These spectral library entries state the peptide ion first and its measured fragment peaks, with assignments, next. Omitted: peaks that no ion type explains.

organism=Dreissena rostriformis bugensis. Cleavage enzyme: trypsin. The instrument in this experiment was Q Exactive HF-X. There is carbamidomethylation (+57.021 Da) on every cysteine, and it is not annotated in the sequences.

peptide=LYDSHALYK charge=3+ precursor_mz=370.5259
110.072[27] imm H
129.102[41] y1-H2O
130.086[24] y1-NH3
136.076[100] imm Y
147.077[15] y2-NH3^2
147.113[29] y1
249.159[11] a2
296.135[7] int SHA
310.178[10] y2
316.181[6] y5^2
340.125[6] int DSH
409.218[5] int SHAL
411.163[14] int DSHA
494.302[8] y4
718.387[6] y6
833.408[6] y7
Probability: 0.99